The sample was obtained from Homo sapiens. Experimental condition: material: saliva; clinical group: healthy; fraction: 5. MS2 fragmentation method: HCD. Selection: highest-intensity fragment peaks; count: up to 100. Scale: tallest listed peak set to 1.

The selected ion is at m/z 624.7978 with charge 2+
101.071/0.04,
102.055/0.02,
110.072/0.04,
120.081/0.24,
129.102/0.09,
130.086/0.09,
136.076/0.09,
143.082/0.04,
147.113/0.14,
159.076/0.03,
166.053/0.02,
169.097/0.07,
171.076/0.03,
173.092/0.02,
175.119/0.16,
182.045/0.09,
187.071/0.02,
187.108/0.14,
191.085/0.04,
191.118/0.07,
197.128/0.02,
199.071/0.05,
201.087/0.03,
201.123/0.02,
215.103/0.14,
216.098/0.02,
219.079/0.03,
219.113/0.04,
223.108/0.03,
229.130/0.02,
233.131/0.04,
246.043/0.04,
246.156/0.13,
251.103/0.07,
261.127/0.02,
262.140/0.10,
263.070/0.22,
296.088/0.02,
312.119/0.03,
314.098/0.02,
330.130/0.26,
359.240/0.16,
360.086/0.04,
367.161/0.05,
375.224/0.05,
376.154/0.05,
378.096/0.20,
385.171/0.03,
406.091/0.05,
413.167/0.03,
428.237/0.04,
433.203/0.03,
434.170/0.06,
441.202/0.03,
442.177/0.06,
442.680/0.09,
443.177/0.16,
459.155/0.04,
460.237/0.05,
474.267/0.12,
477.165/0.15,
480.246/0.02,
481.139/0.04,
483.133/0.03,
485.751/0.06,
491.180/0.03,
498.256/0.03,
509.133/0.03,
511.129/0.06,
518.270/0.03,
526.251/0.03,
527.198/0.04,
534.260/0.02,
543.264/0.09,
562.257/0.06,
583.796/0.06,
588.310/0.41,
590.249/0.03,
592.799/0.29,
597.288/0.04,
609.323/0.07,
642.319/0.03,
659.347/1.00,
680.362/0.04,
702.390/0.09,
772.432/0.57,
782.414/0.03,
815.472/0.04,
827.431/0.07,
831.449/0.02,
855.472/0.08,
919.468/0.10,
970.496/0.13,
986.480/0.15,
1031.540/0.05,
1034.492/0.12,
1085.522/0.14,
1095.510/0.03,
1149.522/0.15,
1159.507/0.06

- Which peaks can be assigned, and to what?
  175.119 → y1 +R
246.156 → y2 +A
359.240 → y3 +I
474.267 → y4 +D
588.310 → y5 +N
659.347 → y6 +A
772.432 → y7 +L
919.468 → y8 +M[+15.9949]
460.237 → y8++
1034.492 → y9 +D
1149.522 → y10 +D
215.103 → b2 +VD
330.130 → b3 +D
477.165 → b4 +M[+15.9949]
590.249 → b5 +L
229.130 → y2-NH3
642.319 → y6-NH3
855.472 → y8-CH4SO
428.237 → y8-CH4SO++
970.496 → y9-CH4SO
1085.522 → y10-CH4SO
312.119 → b3-H2O
413.167 → b4-CH4SO
459.155 → b4-H2O
526.251 → b5-CH4SO
597.288 → b6-CH4SO
187.108 → a2
562.257 → a5
592.799 → precursor-CH4SO++
233.131 → internal-M[+15.9949]L-CO
261.127 → internal-M[+15.9949]L
263.070 → internal-DM[+15.9949]
376.154 → internal-DM[+15.9949]L
378.096 → internal-DDM[+15.9949]
491.180 → internal-DDM[+15.9949]L

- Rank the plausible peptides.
  VDDM[+15.9949]LANDIAR
How sure: 0.99

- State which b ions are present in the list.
  b2, b3, b4 and b5.

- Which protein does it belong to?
  EH domain-containing protein 1 (EHD1, Q9H4M9), residues 382 to 392.

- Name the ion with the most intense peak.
  m/z 659.347 corresponds to y6, i.e. the last 6 residues (ANDIAR), charge 1+.

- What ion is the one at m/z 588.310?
  m/z 588.310 is identified as y5, representing the last 5 residues (NDIAR), charge 1+.